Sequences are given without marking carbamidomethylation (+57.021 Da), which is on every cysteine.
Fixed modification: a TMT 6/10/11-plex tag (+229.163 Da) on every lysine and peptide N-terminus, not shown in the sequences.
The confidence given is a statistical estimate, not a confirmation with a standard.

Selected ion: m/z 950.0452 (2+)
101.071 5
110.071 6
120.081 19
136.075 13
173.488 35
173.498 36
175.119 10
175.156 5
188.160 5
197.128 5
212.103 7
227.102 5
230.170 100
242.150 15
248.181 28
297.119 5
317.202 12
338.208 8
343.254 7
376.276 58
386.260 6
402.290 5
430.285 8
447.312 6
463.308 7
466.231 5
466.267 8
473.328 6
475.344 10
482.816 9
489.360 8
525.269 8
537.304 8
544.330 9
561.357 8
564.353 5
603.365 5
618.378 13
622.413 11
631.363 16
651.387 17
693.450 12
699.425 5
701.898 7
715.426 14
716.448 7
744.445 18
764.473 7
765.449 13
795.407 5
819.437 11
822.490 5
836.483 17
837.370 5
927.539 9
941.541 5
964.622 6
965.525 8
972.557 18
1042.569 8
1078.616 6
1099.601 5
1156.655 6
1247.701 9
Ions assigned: imm(Y) (136.075) | whole tag (230.170) | b1 (317.202) | y1 (376.276) | a2 (402.290) | b2 (430.285) | y2 (463.308) | b3 (544.330) | y3 (564.353) | a4 (603.365) | b4 (631.363) | y4 (651.387) | a5 (716.448) | b5 (744.445) | y5 (764.473) | y6 (927.539) | prec-NH3 2+ (941.541) | b7 (972.557) | y7 (1042.569)
Possible sequences:
* SINSILDYISTSK [0.99]
Mods: only the fixed ones
Molecular formula: C79[13C]8H145N17[15N]2O27
Calculated monoisotopic mass: 1898.0766 Da
Intensity explained: 42%
Backbone bonds with an ion: 12 of 12
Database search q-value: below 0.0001
From protein: COP9 signalosome complex subunit 2 (COPS2, A0A8D1PJA4)
Residues: 111-123
Species: Sus scrofa
Order not fixed by the main ion series: none

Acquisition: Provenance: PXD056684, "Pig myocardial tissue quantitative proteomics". The sample is from Sus scrofa domesticus. Peptides were produced with trypsin as the protease. MS instrument: Orbitrap Fusion | fragmentation: HCD.